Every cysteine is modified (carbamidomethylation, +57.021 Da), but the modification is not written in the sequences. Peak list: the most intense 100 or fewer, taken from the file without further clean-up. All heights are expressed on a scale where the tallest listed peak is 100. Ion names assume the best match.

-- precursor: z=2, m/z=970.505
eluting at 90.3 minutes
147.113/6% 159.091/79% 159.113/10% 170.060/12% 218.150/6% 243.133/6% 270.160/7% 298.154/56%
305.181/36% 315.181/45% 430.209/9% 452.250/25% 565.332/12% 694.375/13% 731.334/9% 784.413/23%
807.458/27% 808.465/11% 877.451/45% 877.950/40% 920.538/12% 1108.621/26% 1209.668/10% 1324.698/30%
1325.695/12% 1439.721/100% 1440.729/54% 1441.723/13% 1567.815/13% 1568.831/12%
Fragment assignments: 147.113 y1, 218.150 y2, 305.181 y3, 452.250 y4, 565.332 y5, 694.375 y6, 807.458 y7, 920.538 y8, 1108.621 y10, 1209.668 y11, 1324.698 y12, 1439.721 y13, 1567.815 y14, 784.413 y14 2+, 877.451 y15 2+, 731.334 b6, 159.113 a2, 243.133 internal LE, 315.181 internal WK, 430.209 internal WKD, 159.091 imm. W, 808.465 y7 iso1, 877.950 y15 2+ iso1, 1325.695 y12 iso1, 1440.729 y13 iso1, 1441.723 y13 iso2, 1568.831 y14 iso1
Best hit: SVWKDDTSTILELFSAK
Assignment confidence: 0.99
Also possible: n/a
Theoretical neutral mass: 1938.9939 Da | Backbone bonds with an ion: 14 of 16 | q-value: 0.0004 | Protein: Titin (Ttn, A2ASS6) | Position in protein: 5703-5719 | Measured neutral mass: 1938.995 Da | Residues the ladder does not order: S1-V2, S8-T9

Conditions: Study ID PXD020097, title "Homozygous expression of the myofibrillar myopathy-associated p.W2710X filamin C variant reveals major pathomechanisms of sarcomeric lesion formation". The sample comes from Mus musculus. Recorded for this sample: material: soleus muscle fiber sarcoplasm, laser-microdissected; extract: tryptic digest. Cleavage enzyme: trypsin. Instrument for these spectra: Q Exactive.